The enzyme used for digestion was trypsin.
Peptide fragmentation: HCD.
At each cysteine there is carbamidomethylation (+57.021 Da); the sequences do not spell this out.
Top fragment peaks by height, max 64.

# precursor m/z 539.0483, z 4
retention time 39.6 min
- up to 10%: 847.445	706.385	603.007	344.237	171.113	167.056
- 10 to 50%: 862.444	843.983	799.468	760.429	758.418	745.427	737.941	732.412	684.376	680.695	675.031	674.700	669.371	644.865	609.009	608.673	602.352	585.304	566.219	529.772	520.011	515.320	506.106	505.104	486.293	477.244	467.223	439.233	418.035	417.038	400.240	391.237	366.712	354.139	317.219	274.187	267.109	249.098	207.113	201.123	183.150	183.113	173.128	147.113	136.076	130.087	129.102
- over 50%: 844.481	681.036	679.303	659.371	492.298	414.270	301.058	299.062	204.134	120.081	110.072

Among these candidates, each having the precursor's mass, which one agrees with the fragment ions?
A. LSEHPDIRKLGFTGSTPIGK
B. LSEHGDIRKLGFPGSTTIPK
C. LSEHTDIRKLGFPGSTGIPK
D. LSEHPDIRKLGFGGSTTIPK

LSEHPDIRKLGFTGSTPIGK, labeled A. The matched b and y ions number 16 for A, 6 for B, 10 for C and 10 for D.

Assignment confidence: near certain, 99%
Ion assignments:
110.072 Imm-H
120.081 Imm-F
129.102 y1-H2O
130.087 y1-NH3
147.113 y1
171.113 internal LG
173.128 a2
183.113 b2-H2O
201.123 b2
204.134 y2
249.098 internal EH-H2O
267.109 internal EH
317.219 y3
354.139 internal SEH
414.270 y4
439.233 a4
467.223 b4
492.298 y14 3+
515.320 y5
602.352 y6
608.673 y17 3+
659.371 y7
679.303 b6
680.695 y19 3+
681.036 y19 3+ M+1
737.941 y14 2+
760.429 y8
843.983 y16 2+
844.481 y16 2+ M+1